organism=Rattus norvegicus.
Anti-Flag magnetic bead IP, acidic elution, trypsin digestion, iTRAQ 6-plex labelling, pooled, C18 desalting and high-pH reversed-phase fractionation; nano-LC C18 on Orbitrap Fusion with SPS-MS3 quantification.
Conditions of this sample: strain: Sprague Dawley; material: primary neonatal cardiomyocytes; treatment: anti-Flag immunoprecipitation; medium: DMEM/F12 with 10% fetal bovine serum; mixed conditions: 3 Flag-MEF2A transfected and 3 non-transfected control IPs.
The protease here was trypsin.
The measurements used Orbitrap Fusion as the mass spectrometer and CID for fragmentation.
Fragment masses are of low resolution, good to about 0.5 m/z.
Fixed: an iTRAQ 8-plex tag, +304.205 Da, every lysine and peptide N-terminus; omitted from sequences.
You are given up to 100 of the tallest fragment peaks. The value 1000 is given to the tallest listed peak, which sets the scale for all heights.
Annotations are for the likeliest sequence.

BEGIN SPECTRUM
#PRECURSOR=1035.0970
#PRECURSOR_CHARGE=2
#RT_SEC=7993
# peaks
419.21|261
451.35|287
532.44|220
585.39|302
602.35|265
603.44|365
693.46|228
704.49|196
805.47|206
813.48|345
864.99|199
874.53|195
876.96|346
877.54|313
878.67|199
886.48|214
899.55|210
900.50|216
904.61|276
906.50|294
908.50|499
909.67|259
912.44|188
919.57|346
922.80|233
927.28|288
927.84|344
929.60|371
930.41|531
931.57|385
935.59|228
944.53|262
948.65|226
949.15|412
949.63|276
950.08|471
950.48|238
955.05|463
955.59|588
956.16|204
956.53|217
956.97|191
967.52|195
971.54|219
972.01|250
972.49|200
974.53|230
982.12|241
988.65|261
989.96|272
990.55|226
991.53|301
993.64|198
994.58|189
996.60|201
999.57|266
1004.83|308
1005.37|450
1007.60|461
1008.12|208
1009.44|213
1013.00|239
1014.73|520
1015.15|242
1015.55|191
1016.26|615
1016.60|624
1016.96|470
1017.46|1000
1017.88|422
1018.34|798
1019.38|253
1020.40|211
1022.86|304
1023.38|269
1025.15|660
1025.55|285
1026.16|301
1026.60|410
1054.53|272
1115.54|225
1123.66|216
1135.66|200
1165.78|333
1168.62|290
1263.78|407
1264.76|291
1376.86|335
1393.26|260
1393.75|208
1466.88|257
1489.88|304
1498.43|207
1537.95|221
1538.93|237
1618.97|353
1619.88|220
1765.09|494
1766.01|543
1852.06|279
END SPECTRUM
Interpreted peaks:
* 451.35 = y1 +K
* 693.46 = y3 +LE
* 935.59 = y5 +EI
* 1165.78 = y7 +TE
* 1466.88 = y10 +TTV
* 1537.95 = y11 +A
* 419.21 = b1 +N
* 532.44 = b2 +L
* 603.44 = b3 +A
* 704.49 = b4 +T
* 805.47 = b5 +T
* 904.61 = b6 +V
* 1263.78 = b9 +TEE
* 1376.86 = b10 +I
* 1489.88 = b11 +L
* 1618.97 = b12 +E
* 585.39 = b3-H2O
* 886.48 = b6-H2O
* 988.65 = b7-NH3
* 1538.93 = y11 13C
* 1619.88 = b12 13C
Best hit: NLATTVTEEILEK [secure]
Chemical formula: C77[13C]14H157N21[15N]2O30
Error: -4.0 ppm
Observed mass: 2068.179 Da
Order taken from the database: T7-E8